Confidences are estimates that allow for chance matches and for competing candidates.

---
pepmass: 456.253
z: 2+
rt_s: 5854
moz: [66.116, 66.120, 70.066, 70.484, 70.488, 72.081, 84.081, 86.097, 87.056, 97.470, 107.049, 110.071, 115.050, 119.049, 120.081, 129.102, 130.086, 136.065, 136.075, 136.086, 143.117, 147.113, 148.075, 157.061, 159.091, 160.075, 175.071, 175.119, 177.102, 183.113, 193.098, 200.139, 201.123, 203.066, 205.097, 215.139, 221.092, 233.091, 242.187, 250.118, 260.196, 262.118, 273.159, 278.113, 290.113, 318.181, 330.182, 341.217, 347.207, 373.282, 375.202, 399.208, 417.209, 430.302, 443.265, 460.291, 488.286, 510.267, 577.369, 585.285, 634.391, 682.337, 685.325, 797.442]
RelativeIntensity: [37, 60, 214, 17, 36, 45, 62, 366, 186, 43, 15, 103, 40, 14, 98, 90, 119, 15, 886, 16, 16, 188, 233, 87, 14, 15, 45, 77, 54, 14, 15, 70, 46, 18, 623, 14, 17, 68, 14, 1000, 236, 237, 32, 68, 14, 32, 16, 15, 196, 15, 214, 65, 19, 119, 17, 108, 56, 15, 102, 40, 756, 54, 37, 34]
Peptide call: [Carbamidomethyl]-GYGFGLIK
Reliability: 0.85
Could also be: anything else, 0.15
Modified residues: carbamidomethylation on the N-terminus
Matched intensity: 73%
Bond coverage: 7 of 7
From protein: Non-selective voltage-gated ion channel VDAC1 (Vdac1, Q60932)
Residues: 34-41
Fragment ions: Imm-K-17 = 84.08, Imm-L/I = 86.10, a1 = 87.06, b1 = 115.05, Imm-F = 120.08, y1-18 = 129.10, y1-17 = 130.09, Imm-Y = 136.08, y1 = 147.11, internal GF-28 = 177.10, internal YG-28 = 193.10, internal GF = 205.10, internal YG = 221.09, y2-18 = 242.19, a2 = 250.12, y2 = 260.20, internal GFG = 262.12, b2 = 278.11, internal FGL = 318.18, y3 = 373.28, internal GFGL = 375.20, y4 = 430.30, y5 = 577.37, y6 = 634.39

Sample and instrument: Sampled organism(s): Mus musculus. Experimental condition: genotype: wild type. Peptides were produced with trypsin as the protease. The instrument in this experiment was Q Exactive Plus; ions were fragmented by HCD.